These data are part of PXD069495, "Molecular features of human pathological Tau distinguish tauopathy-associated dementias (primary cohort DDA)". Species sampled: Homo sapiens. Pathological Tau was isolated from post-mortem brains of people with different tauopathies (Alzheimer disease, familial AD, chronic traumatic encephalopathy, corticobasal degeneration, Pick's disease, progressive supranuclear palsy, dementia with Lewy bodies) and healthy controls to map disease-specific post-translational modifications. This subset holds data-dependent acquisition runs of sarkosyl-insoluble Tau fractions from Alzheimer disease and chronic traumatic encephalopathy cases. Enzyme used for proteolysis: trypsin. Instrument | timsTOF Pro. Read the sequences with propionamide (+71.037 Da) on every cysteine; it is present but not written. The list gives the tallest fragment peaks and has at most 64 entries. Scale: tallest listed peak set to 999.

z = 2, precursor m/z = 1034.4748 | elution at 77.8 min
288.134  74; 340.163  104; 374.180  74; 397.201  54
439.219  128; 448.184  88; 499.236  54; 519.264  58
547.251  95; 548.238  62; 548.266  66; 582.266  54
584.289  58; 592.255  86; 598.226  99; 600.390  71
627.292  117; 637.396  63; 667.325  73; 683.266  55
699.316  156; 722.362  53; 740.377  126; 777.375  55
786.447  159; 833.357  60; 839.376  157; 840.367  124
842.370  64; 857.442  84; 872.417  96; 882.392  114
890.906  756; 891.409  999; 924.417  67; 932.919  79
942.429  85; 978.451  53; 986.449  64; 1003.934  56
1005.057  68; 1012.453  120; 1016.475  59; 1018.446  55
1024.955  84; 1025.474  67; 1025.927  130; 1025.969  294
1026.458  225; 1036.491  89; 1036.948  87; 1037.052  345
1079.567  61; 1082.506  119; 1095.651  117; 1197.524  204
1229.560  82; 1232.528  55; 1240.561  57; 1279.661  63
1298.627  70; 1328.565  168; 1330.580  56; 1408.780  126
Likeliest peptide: WTPNQLMN(+0.98)GSVGDLDYEK (0.99)
Mods: deamidation on N8; Calculated monoisotopic mass: 2066.9255 Da; Precursor mass error: +4.6 ppm; Explained intensity: 53%; Protein match: Small G protein signaling modulator 1 (SGSM1, Q2NKQ1); Location: 291-308; Observed mass: 2066.935 Da
Marked peaks:
288.134  74 b2; 340.163  104 internal PNQ; 374.180  74 ?; 397.201  54 ?
439.219  128 y3; 448.184  88 ?; 499.236  54 b4; 519.264  58 ?
547.251  95 ?; 548.238  62 ?; 548.266  66 ?; 582.266  54 ?
584.289  58 internal PNQLM; 592.255  86 ?; 598.226  99 ?; 600.390  71 ?
627.292  117 b5; 637.396  63 ?; 667.325  73 y5; 683.266  55 ?
699.316  156 internal PNQLMN(+0.98); 722.362  53 b6-H2O; 740.377  126 b6; 777.375  55 ?
786.447  159 ?; 833.357  60 ?; 839.376  157 y7; 840.367  124 ?
842.370  64 y15++; 857.442  84 ?; 872.417  96 ?; 882.392  114 y16-NH3++
890.906  756 y16++; 891.409  999 y16++ 13C; 924.417  67 ?; 932.919  79 y17-NH3++
942.429  85 ?; 978.451  53 ?; 986.449  64 b8; 1003.934  56 ?
1005.057  68 ?; 1012.453  120 ?; 1016.475  59 ?; 1018.446  55 ?
1024.955  84 ?; 1025.474  67 y9; 1025.927  130 ?; 1025.969  294 p-NH3++
1026.458  225 ?; 1036.491  89 ?; 1036.948  87 ?; 1037.052  345 ?
1079.567  61 ?; 1082.506  119 y10; 1095.651  117 ?; 1197.524  204 y11
1229.560  82 b11; 1232.528  55 ?; 1240.561  57 ?; 1279.661  63 ?
1298.627  70 ?; 1328.565  168 y12; 1330.580  56 ?; 1408.780  126 ?